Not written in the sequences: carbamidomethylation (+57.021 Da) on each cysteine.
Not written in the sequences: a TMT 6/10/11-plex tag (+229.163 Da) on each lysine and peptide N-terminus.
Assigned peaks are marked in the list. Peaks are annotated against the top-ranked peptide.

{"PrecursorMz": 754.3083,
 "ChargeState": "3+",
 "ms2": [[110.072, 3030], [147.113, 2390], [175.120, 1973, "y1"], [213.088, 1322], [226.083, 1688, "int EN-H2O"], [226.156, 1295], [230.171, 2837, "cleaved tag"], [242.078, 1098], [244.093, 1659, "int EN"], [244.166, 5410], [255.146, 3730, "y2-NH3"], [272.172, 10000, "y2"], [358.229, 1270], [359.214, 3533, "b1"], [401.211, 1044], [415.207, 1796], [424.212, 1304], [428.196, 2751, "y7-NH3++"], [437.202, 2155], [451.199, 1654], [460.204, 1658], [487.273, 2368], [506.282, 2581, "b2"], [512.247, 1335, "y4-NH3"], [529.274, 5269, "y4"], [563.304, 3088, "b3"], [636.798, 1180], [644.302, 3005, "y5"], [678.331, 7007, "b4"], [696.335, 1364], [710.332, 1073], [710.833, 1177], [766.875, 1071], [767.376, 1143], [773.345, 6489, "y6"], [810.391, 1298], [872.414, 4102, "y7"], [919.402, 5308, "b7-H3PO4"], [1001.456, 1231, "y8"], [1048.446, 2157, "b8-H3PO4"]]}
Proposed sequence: EFGDGS(ph)DENEVEDQEPR
Conf.: almost certain, 99%
PTMs: phosphorylation on S6
Molecular formula: C86[13C]4H135N23[15N]O42P
Monoisotopic mass: 2259.9008 Da
Bond coverage: 11 of 16
Protein: DnaJ homolog subfamily C member 21 (Dnajc21, E9Q8D0)
Precursor neutral mass: 2259.903 Da
Order taken from the database: G5-N9, Q14-E15

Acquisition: Species of origin: Mus musculus.